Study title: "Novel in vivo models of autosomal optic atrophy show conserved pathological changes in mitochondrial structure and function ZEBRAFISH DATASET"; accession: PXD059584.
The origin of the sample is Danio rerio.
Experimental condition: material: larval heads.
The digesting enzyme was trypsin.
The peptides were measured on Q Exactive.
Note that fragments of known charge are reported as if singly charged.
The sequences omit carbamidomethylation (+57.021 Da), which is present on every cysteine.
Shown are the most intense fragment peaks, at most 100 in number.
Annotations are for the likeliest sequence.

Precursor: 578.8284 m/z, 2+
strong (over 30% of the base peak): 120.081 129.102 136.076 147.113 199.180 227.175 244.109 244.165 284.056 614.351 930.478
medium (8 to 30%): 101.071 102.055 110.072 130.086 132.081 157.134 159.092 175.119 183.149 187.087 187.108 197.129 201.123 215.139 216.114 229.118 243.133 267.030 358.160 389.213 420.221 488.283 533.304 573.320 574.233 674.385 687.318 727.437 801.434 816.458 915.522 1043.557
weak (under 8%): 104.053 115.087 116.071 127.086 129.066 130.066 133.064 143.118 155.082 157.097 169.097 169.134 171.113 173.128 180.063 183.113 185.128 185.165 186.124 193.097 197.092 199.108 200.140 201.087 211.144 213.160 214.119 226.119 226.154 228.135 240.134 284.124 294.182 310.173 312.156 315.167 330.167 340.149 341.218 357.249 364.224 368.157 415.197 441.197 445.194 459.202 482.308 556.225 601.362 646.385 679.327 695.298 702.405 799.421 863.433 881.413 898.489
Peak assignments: y1 at 147.113; y2 at 244.165; y3 at 357.249; y5 at 573.320; y7 at 801.434; y8 at 930.478; y9 at 1043.557; b2 at 227.175; y1-H2O at 129.102; y1-NH3 at 130.086; y2-H2O at 226.154; a2 at 199.180; int. DIT-H2O at 312.156; int. DIT at 330.167; int. LED-H2O at 340.149; int. LED at 358.160; int. DITD at 445.194; immonium E at 102.055
Candidates:
1. ILEDITDIPK, 99%
Modifications: none; Elemental formula: C52H89N11O18; Calculated monoisotopic mass: 1155.6387 Da; Precursor mass error: +3.1 ppm; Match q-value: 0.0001; From protein: Fermitin family homolog 1 (fermt1, A0AC58I6D8); Order taken from the database: D4-I5, T6-D7